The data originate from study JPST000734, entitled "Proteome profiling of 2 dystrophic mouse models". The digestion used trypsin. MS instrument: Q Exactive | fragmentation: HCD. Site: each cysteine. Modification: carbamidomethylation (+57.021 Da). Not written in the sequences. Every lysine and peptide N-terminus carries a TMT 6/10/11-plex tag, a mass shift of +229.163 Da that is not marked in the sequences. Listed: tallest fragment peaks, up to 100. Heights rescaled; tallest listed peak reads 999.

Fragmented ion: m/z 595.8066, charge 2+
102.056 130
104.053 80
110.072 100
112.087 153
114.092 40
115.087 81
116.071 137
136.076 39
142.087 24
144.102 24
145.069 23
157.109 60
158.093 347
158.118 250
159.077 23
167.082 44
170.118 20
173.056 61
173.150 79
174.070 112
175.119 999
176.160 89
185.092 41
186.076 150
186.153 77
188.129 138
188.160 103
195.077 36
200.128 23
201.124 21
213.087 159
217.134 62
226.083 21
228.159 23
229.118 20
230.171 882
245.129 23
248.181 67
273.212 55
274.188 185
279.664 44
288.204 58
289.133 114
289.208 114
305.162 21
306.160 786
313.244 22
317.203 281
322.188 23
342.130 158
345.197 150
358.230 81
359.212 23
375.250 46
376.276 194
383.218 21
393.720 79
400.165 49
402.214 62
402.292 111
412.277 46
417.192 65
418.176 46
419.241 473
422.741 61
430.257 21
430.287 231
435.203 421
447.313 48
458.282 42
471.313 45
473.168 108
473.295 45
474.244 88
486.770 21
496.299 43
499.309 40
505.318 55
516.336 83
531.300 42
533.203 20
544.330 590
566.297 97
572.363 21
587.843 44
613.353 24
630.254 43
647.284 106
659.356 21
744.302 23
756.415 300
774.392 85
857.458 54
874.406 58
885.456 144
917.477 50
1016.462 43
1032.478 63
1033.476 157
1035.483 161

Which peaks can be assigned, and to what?
y1 (175.119), y2 (306.160), y3 (435.203), y5 (647.284), y7 (874.406), b1 (317.203), b2 (430.287), b3 (544.330), b5 (756.415), b6 (885.456), y1-H2O (157.109), y1-NH3 (158.093), y2-NH3 (289.133), y3-H2O (417.192), y3-NH3 (418.176), y4-NH3 (533.203), y5-NH3 (630.254), y6-NH3 (744.302), b2-H2O (412.277), a1 (289.208), a2 (402.292), a3 (516.336), a6 (857.458), int PD-CO (185.092), int PD (213.087), int PDE (342.130), int PDEM (473.168), imm. E (102.056), imm. M (104.053), imm. R-NH3 (112.087), intact tag (230.171)

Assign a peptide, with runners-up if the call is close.
1) SLNPDEMR: secure

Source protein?
Importin subunit alpha-5 (Kpna1, Q60960), residues 18 to 25.

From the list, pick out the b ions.
b1, b2, b3, b5 and b6.

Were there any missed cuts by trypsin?
No site was missed.

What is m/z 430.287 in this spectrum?
That's b2 at m/z 430.287, in other words the first 2 residues (SL), charge 1+.